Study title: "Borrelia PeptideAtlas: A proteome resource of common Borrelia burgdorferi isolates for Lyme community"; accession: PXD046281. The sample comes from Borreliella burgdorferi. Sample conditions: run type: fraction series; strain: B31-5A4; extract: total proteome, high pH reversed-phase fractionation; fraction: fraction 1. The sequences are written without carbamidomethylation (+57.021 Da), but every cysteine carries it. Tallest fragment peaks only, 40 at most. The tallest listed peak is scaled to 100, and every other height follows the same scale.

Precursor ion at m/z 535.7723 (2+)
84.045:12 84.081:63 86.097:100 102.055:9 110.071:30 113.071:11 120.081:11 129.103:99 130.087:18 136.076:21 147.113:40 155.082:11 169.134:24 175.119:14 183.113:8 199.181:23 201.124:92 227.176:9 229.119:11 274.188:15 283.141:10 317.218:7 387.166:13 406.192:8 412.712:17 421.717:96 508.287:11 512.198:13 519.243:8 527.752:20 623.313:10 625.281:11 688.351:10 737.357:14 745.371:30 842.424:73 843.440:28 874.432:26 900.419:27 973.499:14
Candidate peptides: {"(ac)-KYNDYLGR": 0.90}
Mods: acetylation on the N-terminus | Theoretical neutral mass: 1069.5193 Da | Mass error: +10.1 ppm | Intensity explained: 24% | Cleavages seen: 5 of 7 | Residues the ladder does not order: Y5-G7
Marked peaks: 84.081 immonium K-NH3, 86.097 immonium L/I, 136.076 immonium Y, 175.119 y1, 508.287 y4, 623.313 y5, 737.357 y6, 900.419 y7